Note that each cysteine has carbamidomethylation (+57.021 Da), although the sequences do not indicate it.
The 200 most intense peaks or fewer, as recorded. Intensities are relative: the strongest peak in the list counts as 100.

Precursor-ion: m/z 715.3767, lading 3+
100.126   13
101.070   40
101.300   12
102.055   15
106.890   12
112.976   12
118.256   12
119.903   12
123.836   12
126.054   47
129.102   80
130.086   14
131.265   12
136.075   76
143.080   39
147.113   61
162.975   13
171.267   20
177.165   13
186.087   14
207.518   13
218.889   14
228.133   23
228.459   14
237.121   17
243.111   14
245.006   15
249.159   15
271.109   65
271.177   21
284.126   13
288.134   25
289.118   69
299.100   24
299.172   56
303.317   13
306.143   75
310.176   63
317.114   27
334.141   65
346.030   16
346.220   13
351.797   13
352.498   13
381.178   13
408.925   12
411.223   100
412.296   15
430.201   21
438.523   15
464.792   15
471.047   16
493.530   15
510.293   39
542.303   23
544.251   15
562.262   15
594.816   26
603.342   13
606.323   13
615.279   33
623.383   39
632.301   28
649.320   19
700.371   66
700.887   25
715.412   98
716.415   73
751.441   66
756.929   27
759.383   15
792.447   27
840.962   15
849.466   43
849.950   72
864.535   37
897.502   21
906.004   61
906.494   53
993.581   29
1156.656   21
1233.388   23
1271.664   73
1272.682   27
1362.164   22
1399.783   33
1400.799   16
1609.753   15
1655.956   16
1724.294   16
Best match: [Acetyl]-QYINAIKDYELQLVTYK
How sure: near certain, 99%
Mods: acetylation on the N-terminus; Chemical formula: C100H154N22O30; Monoisotopic mass: 2143.1201 Da; Share of listed intensity explained: 51%; Order not fixed by the main ion series: Q1-Y2, D8-Y9
What each peak is: {"411.22": "y3", "129.10": "y1-H2O", "136.08": "imm(Y)", "306.14": "a2", "1271.66": "y10", "700.37": "y11²⁺", "751.44": "y6", "334.14": "b2", "310.18": "y2", "906.00": "y15²⁺", "147.11": "y1", "299.17": "internal-INA", "849.47": "y14²⁺", "101.07": "imm(Q)", "143.08": "a1", "510.29": "y4", "623.38": "y5", "864.54": "y7", "615.28": "b5-NH3", "993.58": "y8", "632.30": "b5", "792.45": "y13²⁺", "317.11": "b2-NH3", "756.93": "y12²⁺", "897.50": "y15-NH3²⁺", "430.20": "b3-NH3", "544.25": "b4-NH3", "840.96": "y14-NH3²⁺", "102.06": "imm(E)", "130.09": "y1-NH3", "186.09": "internal-NA"}

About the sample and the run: This sample is of Homo sapiens origin. The digest was prepared with trypsin. Fragmentation was done with HCD.